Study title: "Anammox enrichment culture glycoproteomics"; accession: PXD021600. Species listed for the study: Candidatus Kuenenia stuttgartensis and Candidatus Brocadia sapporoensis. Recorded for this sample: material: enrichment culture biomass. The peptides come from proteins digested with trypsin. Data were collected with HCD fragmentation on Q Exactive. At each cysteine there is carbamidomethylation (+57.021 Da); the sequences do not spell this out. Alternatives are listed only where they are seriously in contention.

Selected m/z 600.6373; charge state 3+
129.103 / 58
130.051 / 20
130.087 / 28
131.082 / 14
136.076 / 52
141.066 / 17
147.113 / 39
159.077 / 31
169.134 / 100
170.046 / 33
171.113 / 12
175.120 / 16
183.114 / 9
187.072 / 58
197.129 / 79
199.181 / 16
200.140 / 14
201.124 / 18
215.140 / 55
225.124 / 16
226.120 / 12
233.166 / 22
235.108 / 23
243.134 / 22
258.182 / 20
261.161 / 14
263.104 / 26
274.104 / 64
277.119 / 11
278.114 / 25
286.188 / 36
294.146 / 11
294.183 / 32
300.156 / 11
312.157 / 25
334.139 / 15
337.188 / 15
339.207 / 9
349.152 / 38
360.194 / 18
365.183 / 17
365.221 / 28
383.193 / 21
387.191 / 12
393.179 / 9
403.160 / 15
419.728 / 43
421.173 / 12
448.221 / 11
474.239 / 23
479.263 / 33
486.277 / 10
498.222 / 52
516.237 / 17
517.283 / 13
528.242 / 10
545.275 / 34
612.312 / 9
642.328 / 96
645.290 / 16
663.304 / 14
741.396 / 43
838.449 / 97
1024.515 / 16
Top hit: ELSADFLGEPVYNAFK
Assignment confidence: secure
Calculated mass: 1798.8778 Da | Precursor error: +6.8 ppm | Cleavages seen: 11 of 15 | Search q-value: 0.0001 | Source protein: Putative hydroxylamine oxidoreductase hao (hao_2, A0A2C9CG41) | Protein positions: 440-455 | Neutral mass: 1798.890 Da
Assignments: {"129.103": "y1-H2O", "130.087": "y1-NH3", "131.082": "int. SA-CO", "136.076": "immonium Y", "141.066": "int. SA-H2O", "147.113": "y1", "159.077": "int. SA", "169.134": "int. PV-CO", "171.113": "int. LG", "183.114": "y3^2", "187.072": "int. AD", "197.129": "int. PV", "201.124": "int. LS", "215.140": "a2", "225.124": "b2-H2O", "233.166": "int. FL-CO", "235.108": "int. DF-CO", "243.134": "b2", "261.161": "int. FL", "263.104": "int. DF", "274.104": "int. SAD", "278.114": "int. YN", "294.183": "y2", "300.156": "int. LGE", "312.157": "b3-H2O", "334.139": "int. ADF", "349.152": "int. YNA", "360.194": "int. PVY", "365.221": "y3", "383.193": "b4-H2O", "387.191": "int. LSAD", "419.728": "y7^2", "421.173": "int. SADF", "448.221": "int. VYNA", "474.239": "int. PVYN", "479.263": "y4", "498.222": "b5-H2O", "516.237": "b5", "545.275": "int. PVYNA", "642.328": "y5", "645.290": "b6-H2O", "663.304": "b6", "741.396": "y6", "838.449": "y7", "1024.515": "y9"}